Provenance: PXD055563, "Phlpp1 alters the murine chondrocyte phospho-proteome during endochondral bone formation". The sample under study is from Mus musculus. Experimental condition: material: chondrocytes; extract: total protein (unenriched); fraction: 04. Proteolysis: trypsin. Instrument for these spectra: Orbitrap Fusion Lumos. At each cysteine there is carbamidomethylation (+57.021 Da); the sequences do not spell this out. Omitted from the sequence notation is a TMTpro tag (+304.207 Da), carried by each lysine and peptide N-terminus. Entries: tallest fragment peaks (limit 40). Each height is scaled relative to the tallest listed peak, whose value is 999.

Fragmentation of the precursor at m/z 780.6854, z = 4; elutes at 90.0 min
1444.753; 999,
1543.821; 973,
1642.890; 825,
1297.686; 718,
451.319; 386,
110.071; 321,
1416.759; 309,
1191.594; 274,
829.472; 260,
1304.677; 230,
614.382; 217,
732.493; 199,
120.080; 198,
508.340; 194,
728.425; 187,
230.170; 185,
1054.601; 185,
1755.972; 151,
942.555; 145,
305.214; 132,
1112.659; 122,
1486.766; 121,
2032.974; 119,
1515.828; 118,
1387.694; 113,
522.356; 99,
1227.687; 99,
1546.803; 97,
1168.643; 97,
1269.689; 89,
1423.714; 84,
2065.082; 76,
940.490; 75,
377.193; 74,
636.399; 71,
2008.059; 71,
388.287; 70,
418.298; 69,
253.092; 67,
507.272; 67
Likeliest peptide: SDKDNEFVVIHN[+0.9840]GIITNYK (99%)
Theoretical neutral mass: 3118.7121 Da; Mass error: +0.1 ppm; Cleavages seen: 16 of 18; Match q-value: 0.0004; Protein: Glutamine--fructose-6-phosphate aminotransferase [isomerizing] 2 (Gfpt2, Q9Z2Z9); Protein positions: 109-127; Neutral mass: 3118.712 Da; Stretches of unproven order: S1-D2, K3-D4
Fragment matches: [(110.071, "imm. H"), (120.080, "imm. F"), (253.092, "internal HN[+0.9840]"), (305.214, "tag ion"), (451.319, "y1"), (507.272, "b2"), (614.382, "y2"), (728.425, "y3"), (829.472, "y4"), (942.555, "y5"), (1054.601, "b4"), (1112.659, "y7"), (1168.643, "b5"), (1227.687, "y8"), (1269.689, "a6"), (1297.686, "b6"), (1416.759, "a7"), (1444.753, "b7"), (1515.828, "a8"), (1543.821, "b8"), (1642.890, "b9"), (1755.972, "b10"), (2008.059, "b12"), (2065.082, "b13")]